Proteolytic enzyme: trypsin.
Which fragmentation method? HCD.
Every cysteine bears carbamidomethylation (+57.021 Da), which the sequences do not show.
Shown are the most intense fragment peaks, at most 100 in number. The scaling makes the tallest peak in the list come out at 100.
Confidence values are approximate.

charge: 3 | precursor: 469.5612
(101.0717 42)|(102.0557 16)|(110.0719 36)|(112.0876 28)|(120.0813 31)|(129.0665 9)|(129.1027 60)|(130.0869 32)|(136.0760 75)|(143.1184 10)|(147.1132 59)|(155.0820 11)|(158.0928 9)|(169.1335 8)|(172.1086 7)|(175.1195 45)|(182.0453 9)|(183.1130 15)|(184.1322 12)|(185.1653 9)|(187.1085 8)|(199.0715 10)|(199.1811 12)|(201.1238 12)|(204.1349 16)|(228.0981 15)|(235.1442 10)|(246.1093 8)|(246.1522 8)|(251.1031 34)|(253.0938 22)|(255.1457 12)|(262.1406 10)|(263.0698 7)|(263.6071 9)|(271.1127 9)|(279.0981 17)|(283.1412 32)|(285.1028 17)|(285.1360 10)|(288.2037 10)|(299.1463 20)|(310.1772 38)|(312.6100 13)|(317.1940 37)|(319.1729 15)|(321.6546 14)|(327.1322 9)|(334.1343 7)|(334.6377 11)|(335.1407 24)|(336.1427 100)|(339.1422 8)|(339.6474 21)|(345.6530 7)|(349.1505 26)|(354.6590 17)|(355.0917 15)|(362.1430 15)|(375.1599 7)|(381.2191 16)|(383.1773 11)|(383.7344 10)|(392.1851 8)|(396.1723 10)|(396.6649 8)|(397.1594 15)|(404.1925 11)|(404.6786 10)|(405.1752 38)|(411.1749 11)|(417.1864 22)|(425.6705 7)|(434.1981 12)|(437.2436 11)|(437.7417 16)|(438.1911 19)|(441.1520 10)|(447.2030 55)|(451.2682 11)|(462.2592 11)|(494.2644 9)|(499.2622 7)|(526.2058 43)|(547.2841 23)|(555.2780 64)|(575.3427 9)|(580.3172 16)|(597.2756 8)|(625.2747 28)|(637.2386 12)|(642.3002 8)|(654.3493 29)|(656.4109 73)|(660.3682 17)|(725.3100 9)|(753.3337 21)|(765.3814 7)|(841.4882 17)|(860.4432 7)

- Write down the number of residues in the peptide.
  Residues: 12.

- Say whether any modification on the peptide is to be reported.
  No, none to report.

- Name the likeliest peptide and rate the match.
  SWHDVQVSSAYK, probability 0.99

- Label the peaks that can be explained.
  immonium Q at 101.0717 | immonium H at 110.0719 | y1-H2O+ at 129.1027 | y1-NH3+ at 130.0869 | immonium Y at 136.0760 | y1+ at 147.1132 | SSA-H2O internal at 228.0981 | SSA internal at 246.1093 | b4++ at 263.6071 | y2+ at 310.1772 | b3+ at 411.1749 | b4+ at 526.2058 | y5+ at 555.2780 | a5+ at 597.2756 | b5+ at 625.2747 | y6+ at 654.3493 | b6+ at 753.3337 | y7-NH3+ at 765.3814